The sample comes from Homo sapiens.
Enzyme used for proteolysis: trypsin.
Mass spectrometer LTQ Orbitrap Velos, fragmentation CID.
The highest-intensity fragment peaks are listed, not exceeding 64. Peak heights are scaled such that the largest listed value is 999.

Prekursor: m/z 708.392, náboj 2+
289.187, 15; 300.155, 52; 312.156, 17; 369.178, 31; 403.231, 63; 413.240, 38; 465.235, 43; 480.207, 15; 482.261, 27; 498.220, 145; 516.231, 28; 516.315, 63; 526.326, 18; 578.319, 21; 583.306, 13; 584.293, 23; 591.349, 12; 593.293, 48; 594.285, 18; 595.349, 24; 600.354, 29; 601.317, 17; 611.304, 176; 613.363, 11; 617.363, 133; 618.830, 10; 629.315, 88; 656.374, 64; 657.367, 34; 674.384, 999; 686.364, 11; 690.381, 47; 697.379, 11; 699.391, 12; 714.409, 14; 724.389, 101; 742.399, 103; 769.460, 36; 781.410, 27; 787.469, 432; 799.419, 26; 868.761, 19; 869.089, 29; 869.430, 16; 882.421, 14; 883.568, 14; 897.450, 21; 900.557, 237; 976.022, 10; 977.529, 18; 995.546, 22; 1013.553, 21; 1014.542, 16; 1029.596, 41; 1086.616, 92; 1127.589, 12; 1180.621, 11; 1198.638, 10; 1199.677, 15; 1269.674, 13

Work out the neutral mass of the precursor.
Applying (m/z − 1.00728) × 2 yields 1414.769 Da.

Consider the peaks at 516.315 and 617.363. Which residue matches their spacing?
The step is 101.048; threonine (T) has residue mass 101.048 and matches it.

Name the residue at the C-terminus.
Lysine, i.e. K.

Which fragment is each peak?
| m/z | ion |
|---|---|
| 289.187 | y3+ |
| 300.155 | internal-LGE |
| 312.156 | b3-H2O+ |
| 369.178 | b4-H2O+ |
| 403.231 | y4+ |
| 413.240 | internal-LGEL |
| 498.220 | b5-H2O+ |
| 516.231 | b5+ |
| 516.315 | y5+ |
| 591.349 | y12-H2O++ |
| 600.354 | y12++ |
| 601.317 | a6+ |
| 611.304 | b6-H2O+ |
| 617.363 | y6+ |
| 629.315 | b6+ |
| 656.374 | y7-H2O+ |
| 674.384 | y7+ |
| 699.391 | precursor-H2O++ |
| 714.409 | a7+ |
| 724.389 | b7-H2O+ |
| 742.399 | b7+ |
| 769.460 | y8-H2O+ |
| 781.410 | b8-H2O+ |
| 787.469 | y8+ |
| 799.419 | b8+ |
| 900.557 | y9+ |
| 995.546 | b10-H2O+ |
| 1013.553 | b10+ |
| 1029.596 | y10+ |
| 1086.616 | y11+ |
| 1127.589 | b11+ |
| 1180.621 | b12-H2O+ |
| 1198.638 | b12+ |
| 1269.674 | b13+ |

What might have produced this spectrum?
Q[+0.9840]SLGELIGTLNAAK (99%)